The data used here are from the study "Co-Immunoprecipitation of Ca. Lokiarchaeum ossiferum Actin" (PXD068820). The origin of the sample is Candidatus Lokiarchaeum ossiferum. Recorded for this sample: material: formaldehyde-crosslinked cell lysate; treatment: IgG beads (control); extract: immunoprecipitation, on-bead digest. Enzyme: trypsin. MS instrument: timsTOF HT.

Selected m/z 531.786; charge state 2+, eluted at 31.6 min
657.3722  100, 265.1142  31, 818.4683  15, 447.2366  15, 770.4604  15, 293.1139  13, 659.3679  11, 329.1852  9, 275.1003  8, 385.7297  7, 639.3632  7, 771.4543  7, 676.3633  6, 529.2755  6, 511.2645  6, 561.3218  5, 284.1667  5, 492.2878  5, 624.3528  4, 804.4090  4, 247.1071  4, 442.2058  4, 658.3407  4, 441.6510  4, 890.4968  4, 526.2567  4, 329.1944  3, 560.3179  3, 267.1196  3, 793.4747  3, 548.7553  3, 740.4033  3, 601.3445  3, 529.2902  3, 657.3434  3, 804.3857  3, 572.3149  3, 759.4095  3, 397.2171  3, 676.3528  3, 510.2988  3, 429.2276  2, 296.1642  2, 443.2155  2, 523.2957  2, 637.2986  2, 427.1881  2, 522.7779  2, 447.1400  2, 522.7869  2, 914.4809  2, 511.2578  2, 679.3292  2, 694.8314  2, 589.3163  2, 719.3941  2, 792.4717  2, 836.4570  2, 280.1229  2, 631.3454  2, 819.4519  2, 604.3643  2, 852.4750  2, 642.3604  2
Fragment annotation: 284.1667 y2+ | 447.2366 y3+ | 560.3179 y4+ | 657.3722 y5+ | 329.1852 y5++ | 770.4604 y6+ | 385.7297 y6++ | 293.1139 b2+ | 429.2276 y3-H2O+ | 275.1003 b2-H2O+ | 265.1142 a2+ | 522.7779 parent-H2O++ | 511.2645 int. PIYH
Peptide candidates:
* EYLPIYHK (confidence 0.99)
Intensity explained: 54%; Bonds covered: 5 of 7; Protein: Helicase ATP-binding domain-containing protein (NEF87_001046, A0ABY6HQD2); Organism: Candidatus Lokiarchaeum; Observed mass: 1061.557 Da